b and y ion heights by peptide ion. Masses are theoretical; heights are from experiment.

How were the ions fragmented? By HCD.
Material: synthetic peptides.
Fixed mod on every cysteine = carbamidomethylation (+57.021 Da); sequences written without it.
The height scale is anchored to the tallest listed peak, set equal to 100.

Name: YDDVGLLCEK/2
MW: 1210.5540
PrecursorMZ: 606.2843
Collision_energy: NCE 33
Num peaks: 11
147.113 53 y(1)
276.155 6 y(2)
279.098 42 b(2)
394.124 85 b(3)
436.186 39 y(3)
549.270 37 y(4)
662.354 13 y(5)
719.376 100 y(6)
818.444 26 y(7)
933.471 39 y(8)
1048.498 27 y(9)

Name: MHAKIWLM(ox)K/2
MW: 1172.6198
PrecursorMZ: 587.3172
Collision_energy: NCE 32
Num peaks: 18
147.113 16 y(1)
269.107 100 b(2)
294.148 19 y(2)
340.144 28 b(3)
407.232 8 y(3)
440.747 2 b(7)²⁺
468.239 6 b(4)
514.264 4 b(8)²⁺
521.797 36 y(8)²⁺
581.323 11 b(5)
593.312 14 y(4)
706.396 10 y(5)
767.402 8 b(6)
834.491 13 y(6)
880.486 10 b(7)
905.528 40 y(7)
1027.522 3 b(8)
1042.587 4 y(8)

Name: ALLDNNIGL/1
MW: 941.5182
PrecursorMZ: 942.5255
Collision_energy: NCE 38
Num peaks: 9
132.102 2 y(1)
185.128 100 b(2)
189.123 3 y(2)
298.213 21 b(3)
302.207 3 y(3)
413.239 20 b(4)
527.282 13 b(5)
641.325 16 b(6)
754.409 3 b(7)

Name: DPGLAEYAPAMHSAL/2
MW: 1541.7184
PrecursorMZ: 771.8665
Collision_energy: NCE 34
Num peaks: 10
132.102 30 y(1)
213.087 66 b(2)
270.108 100 b(3)
383.193 29 b(4)
427.230 32 y(4)
454.230 23 b(5)
558.270 9 y(5)
583.272 18 b(6)
960.461 9 y(9)
1160.541 9 y(11)